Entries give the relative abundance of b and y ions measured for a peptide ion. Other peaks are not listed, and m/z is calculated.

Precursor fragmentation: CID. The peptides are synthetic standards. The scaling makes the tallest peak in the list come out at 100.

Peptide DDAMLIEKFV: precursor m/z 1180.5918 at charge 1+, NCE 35
393.250,4.0 "y3"
433.139,5.0 "b4"
522.292,7.0 "y4"
546.223,20.0 "b5"
635.376,4.0 "y5"
659.307,18.0 "b6"
748.460,3.0 "y6"
788.349,20.0 "b7"
879.501,2.0 "y7"
916.444,7.0 "b8"
950.538,19.0 "y8"
1063.513,100.0 "b9"
1065.565,10.0 "y9"

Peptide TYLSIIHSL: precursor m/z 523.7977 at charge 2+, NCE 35
219.134,4.0 "y2"
265.118,51.0 "b2"
356.193,11.0 "y3"
378.202,21.0 "b3"
391.742,5.0 "y7^2"
458.250,3.0 "b8^2"
465.234,6.0 "b4"
469.277,31.0 "y4"
473.274,2.0 "y8^2"
578.318,8.0 "b5"
582.361,12.0 "y5"
669.393,54.0 "y6"
691.403,4.0 "b6"
782.477,100.0 "y7"
828.461,7.0 "b7"
915.493,1.0 "b8"

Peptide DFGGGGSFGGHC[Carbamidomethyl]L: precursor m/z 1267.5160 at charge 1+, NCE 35
429.191,8.0 "y3"
486.213,5.0 "y4"
543.234,18.0 "y5"
690.303,17.0 "y6"
725.289,1.0 "b8"
777.335,9.0 "y7"
782.310,2.0 "b9"
834.356,10.0 "y8"
839.332,3.0 "b10"
891.378,17.0 "y9"
948.399,50.0 "y10"
976.391,78.0 "b11"
1005.421,49.0 "y11"
1136.421,69.0 "b12"
1152.489,100.0 "y12"

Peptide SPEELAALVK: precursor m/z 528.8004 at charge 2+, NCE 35
185.092,14.0 "b2"
246.181,11.0 "y2"
307.715,3.0 "y6^2"
314.135,13.0 "b3"
359.265,18.0 "y3"
430.302,33.0 "y4"
436.758,3.0 "y8^2"
443.177,46.0 "b4"
485.284,100.0 "y9^2"
501.340,52.0 "y5"
556.261,13.0 "b5"
614.424,48.0 "y6"
627.298,11.0 "b6"
698.336,8.0 "b7"
743.466,48.0 "y7"
811.420,12.0 "b8"
872.509,56.0 "y8"
910.488,16.0 "b9"
969.562,1.0 "y9"